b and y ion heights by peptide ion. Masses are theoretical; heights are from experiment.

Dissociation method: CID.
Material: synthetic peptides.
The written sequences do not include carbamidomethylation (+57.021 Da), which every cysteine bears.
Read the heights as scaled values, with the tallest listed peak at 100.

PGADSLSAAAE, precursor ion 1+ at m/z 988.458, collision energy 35
- 841.405 | 100 (b10+)
- 834.384 | 1 (y9+)
- 770.368 | 89 (b9+)
- 699.331 | 28 (b8+)
- 648.320 | 7 (y7+)
- 628.294 | 14 (b7+)
- 561.288 | 1 (y6+)
- 541.262 | 15 (b6+)
- 428.178 | 9 (b5+)
- 341.146 | 57 (b4+)

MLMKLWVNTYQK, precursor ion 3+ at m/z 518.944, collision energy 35
- 1051.557 | 2 (y8+)
- 938.473 | 2 (y7+)
- 902.499 | 3 (b7+)
- 803.431 | 5 (b6+)
- 752.394 | 6 (y6+)
- 712.392 | 99 (y11++)
- 704.859 | 4 (b11++)
- 655.850 | 100 (y10++)
- 653.325 | 20 (y5+)
- 640.830 | 3 (b10++)
- 617.351 | 1 (b5+)
- 590.330 | 15 (y9++)
- 559.298 | 3 (b9++)
- 539.282 | 5 (y4+)
- 526.282 | 1 (y8++)
- 508.775 | 7 (b8++)
- 504.267 | 3 (b4+)
- 469.740 | 2 (y7++)
- 451.753 | 9 (b7++)
- 438.235 | 10 (y3+)
- 402.219 | 5 (b6++)
- 376.172 | 4 (b3+)
- 327.166 | 2 (y5++)
- 245.132 | 18 (b2+)

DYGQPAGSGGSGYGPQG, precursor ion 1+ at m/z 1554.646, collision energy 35
- 1479.614 | 14 (b16+)
- 1439.619 | 2 (y16+)
- 1276.555 | 18 (y15+)
- 1254.502 | 14 (b14+)
- 1219.534 | 4 (y14+)
- 1197.481 | 27 (b13+)
- 1091.475 | 100 (y13+)
- 1034.417 | 3 (b12+)
- 994.422 | 2 (y12+)
- 977.396 | 4 (b11+)
- 923.385 | 15 (y11+)
- 890.364 | 2 (b10+)
- 866.364 | 5 (y10+)
- 779.332 | 7 (y9+)
- 722.310 | 3 (y8+)
- 665.289 | 2 (y7+)
- 578.257 | 1 (y6+)

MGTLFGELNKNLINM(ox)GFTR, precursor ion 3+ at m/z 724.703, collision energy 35
- 1431.766 | 2 (b13+)
- 1318.682 | 4 (b12+)
- 1205.598 | 7 (b11+)
- 1091.555 | 11 (b10+)
- 1081.546 | 15 (y9+)
- 1021.030 | 3 (y18++)
- 999.495 | 18 (b18++)
- 992.520 | 4 (y17++)
- 967.503 | 18 (y8+)
- 963.460 | 6 (b9+)
- 948.971 | 16 (b17++)
- 885.454 | 9 (y15++)
- 875.437 | 6 (b16++)
- 854.419 | 67 (y7+)
- 849.417 | 11 (b8+)
- 846.926 | 30 (b15++)
- 811.920 | 4 (y14++)
- 783.409 | 5 (y13++)
- 773.408 | 20 (b14++)
- 741.335 | 100 (y6+)
- 736.333 | 8 (b7+)
- 716.387 | 22 (b13++)
- 662.346 | 10 (y11++)
- 659.845 | 87 (b12++)
- 627.292 | 18 (y5+)
- 607.291 | 4 (b6+)
- 605.324 | 4 (y10++)
- 603.303 | 26 (b11++)
- 550.269 | 5 (b5+)
- 546.281 | 9 (b10++)
- 541.277 | 13 (y9++)
- 484.255 | 14 (y8++)
- 480.257 | 32 (y4+)
- 427.713 | 8 (y7++)
- 423.235 | 11 (y3+)
- 403.201 | 5 (b4+)
- 371.171 | 12 (y6++)
- 314.150 | 3 (y5++)
- 290.117 | 1 (b3+)
- 276.167 | 16 (y2+)
- 240.632 | 3 (y4++)

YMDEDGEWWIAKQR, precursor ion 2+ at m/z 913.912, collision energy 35
- 1652.705 | 6 (b13+)
- 1532.713 | 12 (y12+)
- 1524.646 | 2 (b12+)
- 1417.686 | 6 (y11+)
- 1396.551 | 4 (b11+)
- 1325.514 | 9 (b10+)
- 1288.643 | 23 (y10+)
- 1212.430 | 10 (b9+)
- 1173.616 | 100 (y9+)
- 1116.595 | 9 (y8+)
- 1026.351 | 9 (b8+)
- 987.552 | 77 (y7+)
- 840.272 | 11 (b7+)
- 832.380 | 19 (y13++)
- 801.473 | 72 (y6+)
- 766.860 | 59 (y12++)
- 711.229 | 2 (b6+)
- 709.347 | 38 (y11++)
- 654.208 | 21 (b5+)
- 644.825 | 15 (y10++)
- 615.394 | 52 (y5+)
- 587.312 | 19 (y9++)
- 558.801 | 2 (y8++)
- 539.181 | 3 (b4+)
- 502.310 | 69 (y4+)
- 494.280 | 5 (y7++)
- 431.272 | 21 (y3+)
- 410.138 | 8 (b3+)
- 303.178 | 10 (y2+)
- 295.111 | 3 (b2+)

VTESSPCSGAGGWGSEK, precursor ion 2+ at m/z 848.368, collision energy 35
- 1549.622 | 4 (b16+)
- 1366.569 | 11 (y14+)
- 1333.548 | 2 (b14+)
- 1279.537 | 15 (y13+)
- 1276.526 | 8 (b13+)
- 1192.505 | 100 (y12+)
- 1095.452 | 2 (y11+)
- 1090.447 | 3 (b12+)
- 1033.426 | 2 (b11+)
- 976.404 | 5 (b10+)
- 935.422 | 11 (y10+)
- 905.367 | 1 (b9+)
- 798.833 | 7 (y16++)
- 791.368 | 7 (y8+)
- 761.313 | 2 (b7+)
- 748.310 | 13 (y15++)
- 720.331 | 19 (y7+)
- 683.788 | 5 (y14++)
- 663.310 | 4 (y6+)
- 640.272 | 8 (y13++)
- 606.288 | 6 (y5+)
- 601.283 | 2 (b6+)
- 596.756 | 9 (y12++)
- 504.230 | 4 (b5+)
- 468.215 | 9 (y10++)
- 420.209 | 8 (y4+)
- 417.198 | 1 (b4+)
- 330.166 | 2 (b3+)

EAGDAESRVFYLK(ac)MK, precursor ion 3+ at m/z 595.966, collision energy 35
- 1338.632 | 2 (b12+)
- 1062.485 | 1 (b10+)
- 970.543 | 6 (y7+)
- 915.417 | 1 (b9+)
- 871.475 | 48 (y6+)
- 828.924 | 4 (y14++)
- 820.393 | 4 (b14++)
- 793.406 | 28 (y13++)
- 764.895 | 5 (y12++)
- 754.873 | 4 (b13++)
- 724.406 | 100 (y5+)
- 707.382 | 52 (y11++)
- 671.863 | 48 (y10++)
- 669.820 | 3 (b12++)
- 660.247 | 2 (b7+)
- 613.278 | 2 (b11++)
- 607.342 | 67 (y9++)
- 573.215 | 3 (b6+)
- 563.826 | 11 (y8++)
- 561.343 | 47 (y4+)
- 531.746 | 7 (b10++)
- 485.775 | 5 (y7++)
- 458.212 | 5 (b9++)
- 448.259 | 37 (y3+)
- 444.173 | 2 (b5+)
- 436.241 | 30 (y6++)
- 373.135 | 2 (b4+)
- 362.707 | 18 (y5++)
- 281.175 | 3 (y4++)
- 278.153 | 7 (y2+)
- 201.087 | 3 (b2+)

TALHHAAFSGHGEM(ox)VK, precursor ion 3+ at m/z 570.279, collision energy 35
- 1149.536 | 4 (y11+)
- 1078.499 | 5 (y10+)
- 1007.461 | 4 (y9+)
- 993.490 | 8 (b10+)
- 936.469 | 2 (b9+)
- 860.393 | 9 (y8+)
- 849.437 | 7 (b8+)
- 804.391 | 3 (y15++)
- 781.862 | 17 (b15++)
- 773.361 | 14 (y7+)
- 768.872 | 22 (y14++)
- 732.328 | 16 (b14++)
- 716.340 | 11 (y6+)
- 712.330 | 61 (y13++)
- 702.368 | 11 (b7+)
- 658.810 | 9 (b13++)
- 643.801 | 100 (y12++)
- 631.331 | 7 (b6+)
- 594.289 | 5 (b12++)
- 579.281 | 20 (y5+)
- 575.271 | 6 (y11++)
- 560.294 | 27 (b5+)
- 539.753 | 14 (y10++)
- 522.259 | 7 (y4+)
- 504.234 | 15 (y9++)
- 497.249 | 6 (b10++)
- 468.738 | 6 (b9++)
- 430.700 | 12 (y8++)
- 425.222 | 4 (b8++)
- 423.235 | 18 (b4+)
- 393.217 | 4 (y3+)
- 387.184 | 6 (y7++)
- 358.673 | 15 (y6++)
- 351.688 | 8 (b7++)
- 316.169 | 2 (b6++)
- 286.176 | 3 (b3+)
- 280.651 | 1 (b5++)
- 246.181 | 2 (y2+)
- 173.092 | 3 (b2+)

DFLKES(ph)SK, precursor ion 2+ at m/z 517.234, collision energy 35
- 887.355 | 7 (b7+)
- 800.323 | 6 (b6+)
- 771.365 | 43 (y6+)
- 658.281 | 29 (y5+)
- 633.324 | 5 (b5+)
- 530.186 | 4 (y4+)
- 504.282 | 3 (b4+)
- 459.720 | 100 (y7++)
- 444.181 | 3 (b7++)
- 401.143 | 8 (y3+)
- 400.665 | 2 (b6++)
- 386.186 | 17 (y6++)
- 376.187 | 22 (b3+)
- 329.644 | 2 (y5++)
- 317.166 | 2 (b5++)
- 263.103 | 43 (b2+)
- 252.644 | 3 (b4++)
- 234.145 | 20 (y2+)

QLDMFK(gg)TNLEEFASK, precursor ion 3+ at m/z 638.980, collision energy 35
- 1038.510 | 14 (y9+)
- 978.471 | 2 (b7+)
- 937.463 | 20 (y8+)
- 893.938 | 4 (y14++)
- 884.914 | 3 (b14++)
- 877.424 | 2 (b6+)
- 841.398 | 2 (b13++)
- 837.396 | 49 (y13++)
- 823.420 | 48 (y7+)
- 805.880 | 3 (b12++)
- 779.882 | 13 (y12++)
- 732.345 | 2 (b11++)
- 714.362 | 50 (y11++)
- 710.336 | 100 (y6+)
- 667.824 | 1 (b10++)
- 640.828 | 1 (y10++)
- 603.303 | 8 (b9++)
- 581.293 | 44 (y5+)
- 546.761 | 4 (b8++)
- 519.759 | 16 (y9++)
- 489.739 | 2 (b7++)
- 488.217 | 2 (b4+)
- 469.235 | 7 (y8++)
- 452.250 | 18 (y4+)
- 439.215 | 2 (b6++)
- 412.213 | 10 (y7++)
- 357.177 | 3 (b3+)
- 355.671 | 2 (y6++)
- 305.182 | 7 (y3+)
- 242.150 | 3 (b2+)
- 234.145 | 7 (y2+)

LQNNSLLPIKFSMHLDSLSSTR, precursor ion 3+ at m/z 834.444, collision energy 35
- 1486.809 | 3 (b13+)
- 1380.658 | 5 (y12+)
- 1355.768 | 1 (b12+)
- 1268.736 | 2 (b11+)
- 1233.589 | 5 (y11+)
- 1194.621 | 3 (y21++)
- 1164.107 | 4 (b21++)
- 1146.557 | 8 (y10+)
- 1130.591 | 100 (y20++)
- 1121.668 | 10 (b10+)
- 1113.583 | 8 (b20++)
- 1073.570 | 19 (y19++)
- 1070.067 | 9 (b19++)
- 1026.551 | 11 (b18++)
- 1016.548 | 27 (y18++)
- 1015.517 | 12 (y9+)
- 993.573 | 6 (b9+)
- 973.032 | 38 (y17++)
- 970.009 | 10 (b17++)
- 926.493 | 15 (b16++)
- 916.490 | 32 (y16++)
- 880.489 | 3 (b8+)
- 878.458 | 21 (y8+)
- 868.979 | 19 (b15++)
- 859.948 | 69 (y15++)
- 812.437 | 71 (b14++)
- 811.422 | 36 (y14++)
- 783.436 | 12 (b7+)
- 765.374 | 30 (y7+)
- 754.880 | 21 (y13++)
- 743.908 | 15 (b13++)
- 690.832 | 9 (y12++)
- 678.388 | 7 (b12++)
- 670.352 | 7 (b6+)
- 650.347 | 17 (y6+)
- 634.872 | 7 (b11++)
- 617.298 | 6 (y11++)
- 573.782 | 5 (y10++)
- 563.315 | 5 (y5+)
- 561.338 | 3 (b10++)
- 557.268 | 8 (b5+)
- 508.262 | 13 (y9++)
- 470.236 | 3 (b4+)
- 450.231 | 5 (y4+)
- 439.733 | 2 (y8++)
- 383.190 | 1 (y7++)
- 363.199 | 1 (y3+)
- 356.193 | 2 (b3+)
- 276.167 | 2 (y2+)
- 242.150 | 1 (b2+)

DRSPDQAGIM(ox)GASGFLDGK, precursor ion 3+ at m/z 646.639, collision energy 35
- 1168.567 | 3 (y12+)
- 1144.505 | 1 (b11+)
- 1111.545 | 1 (y11+)
- 1087.484 | 3 (b10+)
- 998.461 | 57 (y10+)
- 940.448 | 34 (b9+)
- 896.402 | 10 (b18++)
- 867.891 | 48 (b17++)
- 851.426 | 79 (y9+)
- 833.891 | 14 (y17++)
- 827.364 | 31 (b8+)
- 810.378 | 47 (b16++)
- 794.404 | 15 (y8+)
- 790.375 | 5 (y16++)
- 770.343 | 20 (b7+)
- 753.836 | 24 (b15++)
- 723.367 | 62 (y7+)
- 699.306 | 11 (b6+)
- 684.335 | 8 (y14++)
- 680.302 | 14 (b14++)
- 651.791 | 2 (b13++)
- 636.335 | 53 (y6+)
- 620.306 | 21 (y13++)
- 608.275 | 87 (b12++)
- 584.787 | 21 (y12++)
- 579.314 | 12 (y5+)
- 572.756 | 18 (b11++)
- 571.247 | 11 (b5+)
- 556.276 | 19 (y11++)
- 544.245 | 100 (b10++)
- 499.734 | 56 (y10++)
- 470.728 | 49 (b9++)
- 432.245 | 12 (y4+)
- 426.217 | 2 (y9++)
- 414.186 | 10 (b8++)
- 397.706 | 1 (y8++)
- 385.675 | 4 (b7++)
- 359.167 | 3 (b3+)
- 350.156 | 1 (b6++)
- 319.161 | 15 (y3+)
- 318.671 | 2 (y6++)
- 272.135 | 2 (b2+)
- 204.134 | 7 (y2+)

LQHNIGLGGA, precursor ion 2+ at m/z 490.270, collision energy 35
- 890.484 | 2 (b9+)
- 866.448 | 2 (y9+)
- 833.463 | 22 (b8+)
- 776.441 | 100 (b7+)
- 738.389 | 10 (y8+)
- 663.357 | 22 (b6+)
- 606.336 | 67 (b5+)
- 601.330 | 10 (y7+)
- 445.746 | 37 (b9++)
- 433.728 | 10 (y9++)
- 417.235 | 31 (b8++)
- 388.724 | 4 (b7++)
- 379.209 | 8 (b3+)
- 374.203 | 49 (y5+)
- 317.182 | 12 (y4+)
- 242.150 | 6 (b2+)
- 204.098 | 33 (y3+)
- 147.076 | 4 (y2+)